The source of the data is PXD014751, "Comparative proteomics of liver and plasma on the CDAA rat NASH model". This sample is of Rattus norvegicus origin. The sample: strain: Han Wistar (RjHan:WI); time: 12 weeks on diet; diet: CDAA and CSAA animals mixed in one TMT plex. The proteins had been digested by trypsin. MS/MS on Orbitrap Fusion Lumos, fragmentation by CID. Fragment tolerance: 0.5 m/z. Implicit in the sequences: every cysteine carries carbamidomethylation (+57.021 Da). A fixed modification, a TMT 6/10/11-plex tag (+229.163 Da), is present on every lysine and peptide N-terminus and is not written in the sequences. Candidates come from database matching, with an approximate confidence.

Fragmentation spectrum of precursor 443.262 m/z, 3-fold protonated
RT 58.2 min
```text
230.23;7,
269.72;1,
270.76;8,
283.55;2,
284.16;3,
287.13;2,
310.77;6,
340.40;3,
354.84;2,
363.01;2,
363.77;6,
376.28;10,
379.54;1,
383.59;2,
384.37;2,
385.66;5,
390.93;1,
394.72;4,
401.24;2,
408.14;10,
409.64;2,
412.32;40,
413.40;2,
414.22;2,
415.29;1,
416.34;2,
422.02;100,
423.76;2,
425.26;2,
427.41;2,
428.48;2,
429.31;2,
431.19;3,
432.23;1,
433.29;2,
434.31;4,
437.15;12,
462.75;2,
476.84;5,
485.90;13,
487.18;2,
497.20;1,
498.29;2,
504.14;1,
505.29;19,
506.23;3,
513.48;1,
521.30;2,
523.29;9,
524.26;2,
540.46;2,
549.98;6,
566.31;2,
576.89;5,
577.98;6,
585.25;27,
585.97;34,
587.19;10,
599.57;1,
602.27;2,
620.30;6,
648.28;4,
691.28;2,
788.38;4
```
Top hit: GPRPADEK (99%)
Mods: only the fixed ones
Formula: C52[13C]8H100N14[15N]2O17
Monoisotopic mass: 1326.7661 Da
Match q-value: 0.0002
Observed mass: 1326.764 Da
Order not shown by the fragments: P2-R3, P4-A5
Ion assignments: b6^2 = 412.32, y2 = 505.29, precursor-H2O^3 = 437.15, y1 = 376.28, b3-NH3 = 523.29, b3^2 = 270.76, y3 = 620.30, b7^2 = 476.84, y5 = 788.38, y5^2 = 394.72, y2 M+1 = 506.23, b3 = 540.46, b1 = 287.13, y3-H2O = 602.27, b3-NH3 M+1 = 524.26